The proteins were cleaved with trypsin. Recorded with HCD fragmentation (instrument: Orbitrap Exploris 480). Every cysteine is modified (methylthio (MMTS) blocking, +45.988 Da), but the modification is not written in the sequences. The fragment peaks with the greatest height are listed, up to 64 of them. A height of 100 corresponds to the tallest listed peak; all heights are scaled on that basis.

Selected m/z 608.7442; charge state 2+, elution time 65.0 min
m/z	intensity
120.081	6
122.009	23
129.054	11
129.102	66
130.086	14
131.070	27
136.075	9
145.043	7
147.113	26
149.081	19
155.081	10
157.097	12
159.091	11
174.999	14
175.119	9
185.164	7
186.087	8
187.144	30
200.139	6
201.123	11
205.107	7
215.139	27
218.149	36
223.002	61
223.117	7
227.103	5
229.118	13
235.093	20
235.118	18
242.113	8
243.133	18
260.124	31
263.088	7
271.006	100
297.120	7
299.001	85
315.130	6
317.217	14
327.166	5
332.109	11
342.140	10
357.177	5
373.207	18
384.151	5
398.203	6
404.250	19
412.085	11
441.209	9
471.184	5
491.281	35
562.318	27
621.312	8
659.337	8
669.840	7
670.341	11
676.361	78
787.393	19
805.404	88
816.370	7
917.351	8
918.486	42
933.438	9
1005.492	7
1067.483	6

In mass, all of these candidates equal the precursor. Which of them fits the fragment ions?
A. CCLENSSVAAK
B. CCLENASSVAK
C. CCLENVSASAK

B, which is CCLENASSVAK. The b and y ion matches total 9 for A, 12 for B and 9 for C.

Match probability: 0.99
Assigned peaks:
122.009,a1
129.102,y1-H2O
130.086,y1-NH3
147.113,y1
186.087,internal NA
200.139,y2-H2O
201.123,y2-NH3
215.139,internal LE-CO
218.149,y2
235.093,internal CL-CO
243.133,internal LE
263.088,internal CL
271.006,a2
297.120,internal ENA-H2O
299.001,b2
315.130,internal ENA
317.217,y3
357.177,internal LEN
404.250,y4
412.085,b3
491.281,y5
562.318,y6
659.337,y7-NH3
676.361,y7
787.393,y8-H2O
805.404,y8
918.486,y9
1067.483,y10